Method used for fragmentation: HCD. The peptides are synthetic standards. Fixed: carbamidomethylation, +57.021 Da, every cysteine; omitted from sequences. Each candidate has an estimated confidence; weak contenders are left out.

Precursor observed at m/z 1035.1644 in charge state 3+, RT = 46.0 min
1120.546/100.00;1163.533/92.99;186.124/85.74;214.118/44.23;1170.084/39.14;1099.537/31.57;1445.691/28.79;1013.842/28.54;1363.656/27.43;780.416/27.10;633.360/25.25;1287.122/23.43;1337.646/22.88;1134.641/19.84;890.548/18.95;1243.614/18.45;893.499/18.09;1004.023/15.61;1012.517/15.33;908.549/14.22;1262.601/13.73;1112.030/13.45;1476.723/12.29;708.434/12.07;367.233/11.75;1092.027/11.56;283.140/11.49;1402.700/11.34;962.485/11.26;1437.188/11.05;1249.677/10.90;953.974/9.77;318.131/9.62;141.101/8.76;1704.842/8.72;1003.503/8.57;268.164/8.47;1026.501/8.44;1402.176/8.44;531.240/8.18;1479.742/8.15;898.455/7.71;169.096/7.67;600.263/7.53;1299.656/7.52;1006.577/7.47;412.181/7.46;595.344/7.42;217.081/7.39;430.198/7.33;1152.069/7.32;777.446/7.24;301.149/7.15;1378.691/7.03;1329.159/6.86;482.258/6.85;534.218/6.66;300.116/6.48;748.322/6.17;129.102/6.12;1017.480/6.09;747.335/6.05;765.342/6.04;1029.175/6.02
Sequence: NVSETSFVGCVQNTTTEDQLLFGCRLK (prob. 99%)
Mods: only the fixed ones
Chemical formula: C131H211N37O46S2
Precursor mass error: -1.2 ppm
Bonds covered: 18 of 26
Precursor neutral mass: 3102.471 Da
Interpreted peaks:
y5	633.360
y6	780.416
y7	893.499
y8	1006.577
y9	1134.641
y10	1249.677
y11	1378.691
y12	1479.742
y15^2	898.455
y16^2	962.485
y18^2	1092.027
y19^2	1120.546
y20^2	1170.084
y21^2	1243.614
y22^2	1287.122
y23^2	1337.646
y24^2	1402.176
y25^2	1445.691
b2	214.118
b3	301.149
b4	430.198
b5	531.240
b7	765.342
y1-18	129.102
y16-17^2	953.974
y17-17^2	1003.503
y19-17^2	1112.030
y23-17^2	1329.159
y25-17^2	1437.188
b3-18	283.140
b4-18	412.181
b6-18	600.263
b7-18	747.335
b7-17	748.322
a2	186.124
p-18^3	1029.175
internal-SE	217.081
internal-SET-18	300.116
internal-SET	318.131